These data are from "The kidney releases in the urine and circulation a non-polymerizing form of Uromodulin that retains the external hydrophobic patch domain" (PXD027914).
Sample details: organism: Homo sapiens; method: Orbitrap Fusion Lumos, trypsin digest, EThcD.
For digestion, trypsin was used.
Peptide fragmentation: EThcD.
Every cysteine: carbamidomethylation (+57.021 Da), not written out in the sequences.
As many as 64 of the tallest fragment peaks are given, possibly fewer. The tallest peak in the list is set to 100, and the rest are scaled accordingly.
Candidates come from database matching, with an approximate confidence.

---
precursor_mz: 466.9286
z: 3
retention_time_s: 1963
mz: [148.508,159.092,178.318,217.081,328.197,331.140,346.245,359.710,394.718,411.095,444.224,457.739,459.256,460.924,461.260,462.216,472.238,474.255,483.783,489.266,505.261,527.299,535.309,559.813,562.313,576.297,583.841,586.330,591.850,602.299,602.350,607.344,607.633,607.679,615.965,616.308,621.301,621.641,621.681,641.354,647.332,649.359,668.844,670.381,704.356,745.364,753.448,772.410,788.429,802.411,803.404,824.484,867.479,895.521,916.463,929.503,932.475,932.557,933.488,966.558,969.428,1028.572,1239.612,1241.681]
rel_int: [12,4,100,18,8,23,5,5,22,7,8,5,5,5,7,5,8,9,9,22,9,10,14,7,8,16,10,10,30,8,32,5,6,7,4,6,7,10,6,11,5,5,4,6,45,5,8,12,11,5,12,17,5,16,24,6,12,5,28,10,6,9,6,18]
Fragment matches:
  535.309 y11++
  591.850 y12++ +L
  649.359 y13++ +D
  753.448 z7+
  824.484 z8+ +A
  895.521 z9+ +A
  966.558 z10+ +A
  483.783 z10++
  527.299 z11++ +S
  583.841 z12++ +L
  641.354 z13++ +D
  217.081 b2+ +TD
  505.261 c5+
  576.297 c6+ +A
  647.332 c7+ +A
  704.356 c8+ +G
  929.503 c10+ +KP
  1028.572 c11+ +V
  1241.681 c13+ +NV
  460.924 p-H2O+++
  328.197 internal AAGK
  461.260 p-H2O+++ isotope
Match: TDLSAAAGKPVNVR (99%)
Mods: none | Error: +0.9 ppm | Share of listed intensity explained: 36% | Cleavages seen: 11 of 13 | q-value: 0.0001 | Measured neutral mass: 1397.764 Da
Probably mixed in: SGWITSGPK [z=2] - b3+ 331.140, b4+ 444.224, y5+ 489.266, y6+ 602.350, y7+ 788.429